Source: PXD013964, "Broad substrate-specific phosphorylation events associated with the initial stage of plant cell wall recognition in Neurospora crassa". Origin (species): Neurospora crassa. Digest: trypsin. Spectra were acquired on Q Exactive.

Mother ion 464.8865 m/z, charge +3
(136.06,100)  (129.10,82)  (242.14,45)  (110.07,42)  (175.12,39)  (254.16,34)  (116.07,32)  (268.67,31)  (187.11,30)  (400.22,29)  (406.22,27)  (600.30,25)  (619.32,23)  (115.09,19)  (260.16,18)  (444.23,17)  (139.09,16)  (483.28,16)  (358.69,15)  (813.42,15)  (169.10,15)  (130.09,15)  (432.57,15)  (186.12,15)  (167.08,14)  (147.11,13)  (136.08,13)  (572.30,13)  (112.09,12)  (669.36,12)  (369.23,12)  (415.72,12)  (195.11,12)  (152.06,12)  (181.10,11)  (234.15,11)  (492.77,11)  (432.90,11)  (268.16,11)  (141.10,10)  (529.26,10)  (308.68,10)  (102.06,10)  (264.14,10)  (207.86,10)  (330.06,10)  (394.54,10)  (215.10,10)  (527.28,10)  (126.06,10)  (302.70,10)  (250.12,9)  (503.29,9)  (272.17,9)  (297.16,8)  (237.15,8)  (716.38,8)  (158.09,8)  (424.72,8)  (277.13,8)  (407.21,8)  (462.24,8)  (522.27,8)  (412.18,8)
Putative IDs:
#1 GKDVEPPS[+79.9663]PTASK: 98%
Mods: phosphorylation on S8 | Elemental formula: C56H94N15O24P | Monoisotopic mass: 1391.6334 Da | Intensity explained: 23% | Bonds covered: 6 of 12 | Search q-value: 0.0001
Labelled peaks: imm E 102.06; y1-H2O 129.10; y1-NH3 130.09; y1 147.11; b2-NH3 169.10; b2 186.12; y2 234.15; b4 400.22; y5 503.29; b5 529.26; y6-H3PO4 572.30; y12-H3PO4^2 619.32; y7-H3PO4 669.36